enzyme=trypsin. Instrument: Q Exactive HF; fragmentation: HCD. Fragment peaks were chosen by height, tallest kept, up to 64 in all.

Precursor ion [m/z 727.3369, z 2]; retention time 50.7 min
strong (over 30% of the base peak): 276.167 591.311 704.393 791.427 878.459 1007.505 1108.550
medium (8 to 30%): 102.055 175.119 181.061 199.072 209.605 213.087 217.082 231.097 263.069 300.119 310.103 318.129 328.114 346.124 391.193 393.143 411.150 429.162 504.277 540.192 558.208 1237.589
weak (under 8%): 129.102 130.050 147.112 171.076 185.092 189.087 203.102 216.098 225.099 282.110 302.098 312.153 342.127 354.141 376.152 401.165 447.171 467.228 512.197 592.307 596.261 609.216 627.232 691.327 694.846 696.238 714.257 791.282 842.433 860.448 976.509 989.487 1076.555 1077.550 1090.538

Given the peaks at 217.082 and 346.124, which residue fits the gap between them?
A gap of 129.042 fits glutamate (E), residue mass 129.043.

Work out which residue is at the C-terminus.
R (arginine).

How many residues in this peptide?
The peptide is 13 residues long.

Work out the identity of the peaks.
102.055: a_1, 175.119: y_1, 189.087: a_2, 199.072: b_2-H2O, 203.102: internal ET-CO, 213.087: internal ET-H2O, 217.082: b_2, 231.097: internal ET, 276.167: y_2, 318.129: a_3, 328.114: b_3-H2O, 346.124: b_3, 391.193: y_3, 429.162: b_4-H2O, 447.171: b_4, 504.277: y_4, 558.208: b_5-H2O, 591.311: y_5, 704.393: y_6, 791.427: y_7, 860.448: y_8-H2O, 878.459: y_8, 989.487: y_9-H2O, 1007.505: y_9, 1090.538: y_10-H2O, 1108.550: y_10, 1237.589: y_11

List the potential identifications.
ESETESSLSLDTR
Probability correct: 99%
Runners-up: none in contention